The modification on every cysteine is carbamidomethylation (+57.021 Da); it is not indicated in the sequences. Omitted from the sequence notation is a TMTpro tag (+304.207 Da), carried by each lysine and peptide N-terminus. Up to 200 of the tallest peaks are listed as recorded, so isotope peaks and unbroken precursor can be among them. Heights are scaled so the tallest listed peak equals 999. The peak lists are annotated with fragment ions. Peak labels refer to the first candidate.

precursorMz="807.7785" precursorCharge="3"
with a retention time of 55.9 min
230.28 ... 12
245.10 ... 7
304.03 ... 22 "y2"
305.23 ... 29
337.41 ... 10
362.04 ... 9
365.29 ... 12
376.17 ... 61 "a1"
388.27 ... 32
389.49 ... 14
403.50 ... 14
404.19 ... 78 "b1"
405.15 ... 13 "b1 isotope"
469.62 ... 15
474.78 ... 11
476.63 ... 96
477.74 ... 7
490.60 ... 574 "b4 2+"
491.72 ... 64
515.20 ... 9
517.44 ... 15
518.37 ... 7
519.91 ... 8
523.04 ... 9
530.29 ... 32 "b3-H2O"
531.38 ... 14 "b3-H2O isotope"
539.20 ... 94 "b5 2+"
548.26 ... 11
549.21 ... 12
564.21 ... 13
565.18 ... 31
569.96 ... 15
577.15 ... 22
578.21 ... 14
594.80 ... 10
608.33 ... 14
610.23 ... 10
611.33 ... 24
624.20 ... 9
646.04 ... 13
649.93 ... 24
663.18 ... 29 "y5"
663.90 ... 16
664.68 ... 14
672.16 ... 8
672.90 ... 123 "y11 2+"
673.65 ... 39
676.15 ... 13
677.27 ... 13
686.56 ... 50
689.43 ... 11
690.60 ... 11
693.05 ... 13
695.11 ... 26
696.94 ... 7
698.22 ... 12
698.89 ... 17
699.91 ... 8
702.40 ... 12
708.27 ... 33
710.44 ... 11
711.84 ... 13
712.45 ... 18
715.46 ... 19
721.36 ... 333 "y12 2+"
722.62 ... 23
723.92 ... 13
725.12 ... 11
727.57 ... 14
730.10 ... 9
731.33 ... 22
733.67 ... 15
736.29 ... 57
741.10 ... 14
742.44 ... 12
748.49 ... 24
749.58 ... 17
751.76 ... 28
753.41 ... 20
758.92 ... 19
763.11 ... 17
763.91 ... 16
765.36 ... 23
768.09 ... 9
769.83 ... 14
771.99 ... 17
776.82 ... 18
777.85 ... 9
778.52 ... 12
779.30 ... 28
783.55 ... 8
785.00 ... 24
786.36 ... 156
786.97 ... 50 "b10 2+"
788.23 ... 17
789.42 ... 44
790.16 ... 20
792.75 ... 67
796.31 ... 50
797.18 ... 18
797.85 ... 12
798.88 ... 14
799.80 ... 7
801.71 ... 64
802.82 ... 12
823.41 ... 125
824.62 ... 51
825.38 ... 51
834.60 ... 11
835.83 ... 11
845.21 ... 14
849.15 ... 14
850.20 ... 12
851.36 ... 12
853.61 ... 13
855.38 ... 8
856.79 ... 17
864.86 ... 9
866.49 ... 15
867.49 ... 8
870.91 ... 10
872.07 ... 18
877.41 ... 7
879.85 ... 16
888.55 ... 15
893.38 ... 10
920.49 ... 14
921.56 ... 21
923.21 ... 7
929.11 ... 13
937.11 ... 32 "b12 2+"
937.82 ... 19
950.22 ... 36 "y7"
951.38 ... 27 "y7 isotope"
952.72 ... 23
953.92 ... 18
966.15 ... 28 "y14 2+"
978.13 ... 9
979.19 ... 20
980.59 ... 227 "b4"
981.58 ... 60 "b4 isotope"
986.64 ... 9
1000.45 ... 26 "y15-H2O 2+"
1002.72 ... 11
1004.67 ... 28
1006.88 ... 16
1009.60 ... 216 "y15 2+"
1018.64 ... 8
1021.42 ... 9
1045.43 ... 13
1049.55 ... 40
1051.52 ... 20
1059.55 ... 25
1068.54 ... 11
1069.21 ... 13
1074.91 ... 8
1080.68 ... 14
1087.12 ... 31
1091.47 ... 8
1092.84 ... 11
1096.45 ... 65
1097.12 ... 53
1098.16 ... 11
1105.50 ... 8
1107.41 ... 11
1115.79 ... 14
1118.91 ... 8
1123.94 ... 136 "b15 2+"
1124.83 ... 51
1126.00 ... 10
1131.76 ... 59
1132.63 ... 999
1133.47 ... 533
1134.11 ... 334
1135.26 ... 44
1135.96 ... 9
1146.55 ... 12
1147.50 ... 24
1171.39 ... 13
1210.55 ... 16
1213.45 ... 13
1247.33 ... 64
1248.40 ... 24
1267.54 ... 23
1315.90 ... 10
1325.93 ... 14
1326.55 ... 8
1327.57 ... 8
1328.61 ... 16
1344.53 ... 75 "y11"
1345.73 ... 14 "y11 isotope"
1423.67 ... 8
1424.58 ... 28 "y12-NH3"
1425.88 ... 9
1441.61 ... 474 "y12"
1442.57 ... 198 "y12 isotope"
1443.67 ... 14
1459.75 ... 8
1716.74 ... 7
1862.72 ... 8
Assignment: VSGKPPPTVTWNMNER
Probability correct: 0.99
Alternative assignments: none close
Modifications: only the fixed ones
Elemental formula: C95[13C]14H175N25[15N]4O30S
Mass error: +0.2 ppm
Bonds covered: 10 of 15
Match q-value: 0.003
Organism: Homo sapiens
Precursor neutral mass: 2420.314 Da

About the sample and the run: The sample under study is from Homo sapiens. Cleaved with trypsin. The fragmentation method was CID, and the measurements were made on Orbitrap Fusion Lumos. Fragment tolerance: 0.5 m/z.